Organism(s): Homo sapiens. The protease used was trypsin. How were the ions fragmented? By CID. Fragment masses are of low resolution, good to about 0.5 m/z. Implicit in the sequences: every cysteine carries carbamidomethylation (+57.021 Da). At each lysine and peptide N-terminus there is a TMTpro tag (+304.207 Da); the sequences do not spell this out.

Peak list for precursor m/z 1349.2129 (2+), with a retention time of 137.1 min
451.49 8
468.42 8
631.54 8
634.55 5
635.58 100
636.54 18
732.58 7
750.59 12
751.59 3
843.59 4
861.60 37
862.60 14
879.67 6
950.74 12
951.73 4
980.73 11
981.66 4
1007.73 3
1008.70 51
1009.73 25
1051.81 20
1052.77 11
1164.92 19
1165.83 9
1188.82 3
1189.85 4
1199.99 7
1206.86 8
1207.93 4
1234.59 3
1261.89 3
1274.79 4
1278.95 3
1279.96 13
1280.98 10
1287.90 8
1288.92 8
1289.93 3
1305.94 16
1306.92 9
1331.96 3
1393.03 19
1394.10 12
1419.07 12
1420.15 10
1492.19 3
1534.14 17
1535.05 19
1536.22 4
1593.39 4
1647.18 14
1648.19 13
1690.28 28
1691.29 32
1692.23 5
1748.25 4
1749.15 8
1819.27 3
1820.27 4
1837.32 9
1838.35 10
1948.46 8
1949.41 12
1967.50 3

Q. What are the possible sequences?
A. YYTEFPTVLDITAEDPSK
Reliability: 0.99

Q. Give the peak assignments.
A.
451.49 y1
468.42 b1
631.54 b2
635.58 y3
636.54 y3 isotope
732.58 b3
750.59 y4
751.59 y4 isotope
843.59 b4-H2O
861.60 b4
862.60 b4 isotope
879.67 y5
950.74 y6
951.73 y6 isotope
980.73 a5
1008.70 b5
1009.73 b5 isotope
1051.81 y7
1052.77 y7 isotope
1164.92 y8
1165.83 y8 isotope
1188.82 b7-H2O
1189.85 b7-NH3
1206.86 b7
1207.93 b7 isotope
1261.89 y9-H2O
1279.96 y9
1280.98 y9 isotope
1287.90 b8-H2O
1288.92 b8-NH3
1289.93 b8-NH3 isotope
1305.94 b8
1306.92 b8 isotope
1393.03 y10
1394.10 y10 isotope
1419.07 b9
1420.15 b9 isotope
1492.19 y11
1534.14 b10
1535.05 b10 isotope
1647.18 b11
1648.19 b11 isotope
1690.28 y13
1691.29 y13 isotope
1748.25 b12
1820.27 y14-NH3
1837.32 y14
1838.35 y14 isotope
1948.46 b14 or y15-H2O
1949.41 y15-NH3

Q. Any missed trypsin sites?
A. No missed cleavages.

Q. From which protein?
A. Histone acetyltransferase type B catalytic subunit (HAT1, O14929), residues 263 to 280.

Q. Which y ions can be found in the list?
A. y1, y3, y4, y5, y6, y7, y8, y9, y10, y11, y13 and y14.

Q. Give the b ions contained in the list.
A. b1, b2, b3, b4, b5, b7, b8, b9, b10, b11 and b12.